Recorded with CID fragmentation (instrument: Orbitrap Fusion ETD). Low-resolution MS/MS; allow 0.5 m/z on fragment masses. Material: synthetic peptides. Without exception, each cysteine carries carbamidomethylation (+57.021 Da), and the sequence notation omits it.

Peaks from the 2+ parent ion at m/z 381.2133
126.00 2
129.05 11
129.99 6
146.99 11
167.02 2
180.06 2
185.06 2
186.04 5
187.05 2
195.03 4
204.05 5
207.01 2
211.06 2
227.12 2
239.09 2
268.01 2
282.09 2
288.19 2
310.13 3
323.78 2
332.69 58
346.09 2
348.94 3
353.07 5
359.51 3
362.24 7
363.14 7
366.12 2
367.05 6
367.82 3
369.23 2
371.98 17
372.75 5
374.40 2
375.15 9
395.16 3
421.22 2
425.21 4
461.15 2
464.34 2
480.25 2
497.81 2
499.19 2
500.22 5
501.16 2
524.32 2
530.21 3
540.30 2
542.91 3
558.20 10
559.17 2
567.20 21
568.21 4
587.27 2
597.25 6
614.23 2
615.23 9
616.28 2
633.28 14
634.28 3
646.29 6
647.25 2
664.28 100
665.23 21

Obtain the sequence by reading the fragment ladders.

The uncharged mass of the precursor at m/z 381.2133 (2+) is 760.412 Da.

y ladder (C-terminus first), start = water + proton (19.018):
y1 146.99: +127.97 = K/Q
y2 204.05: +57.06 = G
y3 367.05: +163.00 = Y
y4 480.25: +113.20 = L/I
y5 567.20: +86.95 = S
y6 664.28: +97.08 = P
MH+ - last y ion: 97.14 = P

b-ion series, N-terminus onward, starting at 1.007 (a proton):
b2 195.03: +194.02 = possibly G + H, or P + P
b4 395.16: +200.13 = possibly A + E, or L/I + S, or T + V
b5 558.20: +163.04 = Y
b6 615.23: +57.03 = G
Difference between MH+ less water and the last b ion: 128.18 = K/Q

It matches PPSLYGK, which is 760.412 Da by calculation. Note that the steps do not separate L from I or K from Q.

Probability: 0.99
Identified fragments: y(1) (146.99), y(2) (204.05), y(3) (367.05), y(4) (480.25), y(5) (567.20), y(6) (664.28), y(6)++ (332.69), b(2) (195.03), b(4) (395.16), b(5) (558.20), b(6) (615.23), y(1)-H2O (129.05), y(2)-H2O (186.04), y(6)-H2O (646.29), b(6)-H2O (597.25), a(2) (167.02), a(5) (530.21), precursor-H2O++ (371.98), b(5) iso1 (559.17), y(5) iso1 (568.21), b(6) iso1 (616.28), y(6) iso1 (665.23)